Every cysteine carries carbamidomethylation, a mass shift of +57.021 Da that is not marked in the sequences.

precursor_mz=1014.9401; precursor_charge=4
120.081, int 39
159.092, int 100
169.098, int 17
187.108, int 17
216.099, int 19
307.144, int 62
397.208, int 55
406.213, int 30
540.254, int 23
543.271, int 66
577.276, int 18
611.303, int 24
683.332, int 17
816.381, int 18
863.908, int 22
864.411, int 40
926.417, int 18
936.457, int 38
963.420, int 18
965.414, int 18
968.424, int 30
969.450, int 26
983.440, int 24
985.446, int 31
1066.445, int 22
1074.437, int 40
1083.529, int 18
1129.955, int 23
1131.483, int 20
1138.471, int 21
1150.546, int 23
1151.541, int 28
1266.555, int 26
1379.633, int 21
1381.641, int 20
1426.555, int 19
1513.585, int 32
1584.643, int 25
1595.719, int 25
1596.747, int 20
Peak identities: -
ID: no reliable match
Precursor neutral mass: 4055.731 Da

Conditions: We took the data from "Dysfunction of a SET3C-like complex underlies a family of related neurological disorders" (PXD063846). This one is from Mus musculus. Experimental condition: strain: Flp-In T-REx 293; material: cells; genotype: TBLR1 knockout; treatment: bait: wild-type TBLR1-mCherry. Digestion was done with trypsin. Fragmentation | HCD.